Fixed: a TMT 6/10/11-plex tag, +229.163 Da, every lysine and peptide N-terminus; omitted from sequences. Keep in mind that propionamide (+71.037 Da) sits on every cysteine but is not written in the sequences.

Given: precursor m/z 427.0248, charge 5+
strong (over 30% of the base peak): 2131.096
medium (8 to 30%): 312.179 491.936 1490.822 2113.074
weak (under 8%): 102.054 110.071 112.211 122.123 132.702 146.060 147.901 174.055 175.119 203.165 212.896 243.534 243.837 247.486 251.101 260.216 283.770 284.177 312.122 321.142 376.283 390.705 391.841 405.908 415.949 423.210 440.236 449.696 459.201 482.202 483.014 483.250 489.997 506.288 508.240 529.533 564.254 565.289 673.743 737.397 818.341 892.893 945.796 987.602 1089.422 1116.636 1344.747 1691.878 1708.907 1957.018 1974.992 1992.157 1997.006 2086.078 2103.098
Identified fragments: 175.12 (y1 +R), 312.18 (y2 +H), 440.24 (y3 +Q), 508.24 (y7 2+), 987.60 (b4), 1116.64 (b5 +E), 405.91 (b6 3+ +V), 1344.75 (b7 +E), 737.40 (b8 2+ +E), 491.94 (b8 3+), 1691.88 (b9 +W[Dioxidation]), 1957.02 (b11 +QH), 423.21 (y3-NH3), 321.14 (y4-NH3 2+), 449.70 (y6-H2O 2+), 2131.10 (parent), 102.05 (imm(E)), 110.07 (imm(H))
ID: RKEDEVEEW[Dioxidation]QHR [highly likely]
Chemical formula: C85[13C]8H145N25[15N]2O30
Precursor error: +0.8 ppm
Matched intensity: 60%
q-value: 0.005
Protein match: Ezrin (Ezr, P26040)
Position in protein: 437-448
Protein's organism: Mus musculus
Order not shown by the fragments: R1-D4

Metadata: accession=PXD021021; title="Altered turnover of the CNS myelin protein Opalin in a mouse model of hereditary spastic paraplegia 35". organism=Mus musculus. The study asks how loss of fatty acid 2-hydroxylase (FA2H), the cause of spastic paraplegia 35, changes the protein make-up of central nervous system myelin. Brain myelin from wild-type and FA2H knockout mice aged 6, 13 and 17 months was compared by TMT-labelled quantitative proteomics. Myelin purified from brain by sucrose gradient; acetone precipitation, DTT reduction, acrylamide alkylation, trypsin digestion, TMTsixplex labelling, OFFGEL fractionation (12 fractions), StageTip desalting; Easy-nLC C18 60 min gradient, Orbitrap Velos HCD top10. The peptides come from proteins digested with trypsin. The experiment used LTQ Orbitrap Velos as its mass spectrometer. Where isotope peaks gave a fragment's charge, it was converted to its singly charged m/z.